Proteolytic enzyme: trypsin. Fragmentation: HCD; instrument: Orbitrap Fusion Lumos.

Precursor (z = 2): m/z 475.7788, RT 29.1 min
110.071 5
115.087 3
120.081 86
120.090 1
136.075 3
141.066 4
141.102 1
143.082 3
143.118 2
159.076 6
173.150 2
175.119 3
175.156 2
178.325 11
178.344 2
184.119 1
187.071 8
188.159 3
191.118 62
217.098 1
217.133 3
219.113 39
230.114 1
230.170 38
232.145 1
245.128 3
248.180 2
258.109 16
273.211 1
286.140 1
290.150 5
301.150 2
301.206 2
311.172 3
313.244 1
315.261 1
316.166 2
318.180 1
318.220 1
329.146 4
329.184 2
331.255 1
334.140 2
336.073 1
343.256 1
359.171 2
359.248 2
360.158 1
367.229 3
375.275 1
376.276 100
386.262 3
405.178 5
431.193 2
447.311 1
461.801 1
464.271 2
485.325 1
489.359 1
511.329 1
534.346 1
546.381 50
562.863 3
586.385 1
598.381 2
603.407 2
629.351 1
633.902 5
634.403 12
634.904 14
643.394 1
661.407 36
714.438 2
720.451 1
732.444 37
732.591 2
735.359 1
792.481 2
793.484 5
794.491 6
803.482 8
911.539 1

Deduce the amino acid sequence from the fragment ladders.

Precursor at m/z 475.7788 and 2+, hence neutral mass 949.543 Da.

Here is the y series, read from the C-terminus and starting from water plus a proton (19.018):
y1 376.276: +357.258 = K(+229.16)
y3 546.381: +170.105 = tentatively A + V, or G + L/I, order unknown
y4 661.407: +115.026 = D
y5 732.444: +71.037 = A
y6 803.482: +71.038 = A
What is left from the last y ion to MH+: 147.07 = F

b ions: N-terminus first, starting mass one proton (1.007):
b2 219.113: +218.106 = tentatively A + F, order unknown
b3 290.150: +71.037 = A
b4 405.178: +115.028 = D
Beyond the last b ion, up to the whole peptide (MH+, less water): 527.36 = a stretch that the mass alone does not identify

Putting the steps together: FAAD{170.105}K(tmt). This is not a full sequence.

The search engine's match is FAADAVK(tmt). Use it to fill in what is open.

170.105 = AV (calculated 170.106)
Its calculated mass is 949.544 Da, and the precursor gives 949.543.

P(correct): 90%
Assigned peaks: 376.28 y1, 120.08 Imm-F, 191.12 a2, 546.38 y3, 219.11 b2, 230.17 whole tag, 732.44 y5, 661.41 y4, 258.11 internal-AAD, 803.48 y6, 187.07 internal-AD, 159.08 internal-AD-CO, 290.15 b3, 405.18 b4, 329.15 internal-AADA, 115.09 internal-AA-CO, 143.08 internal-AA, 714.44 y5-H2O, 359.25 y1-NH3, 643.39 y4-H2O, 286.14 internal-DAV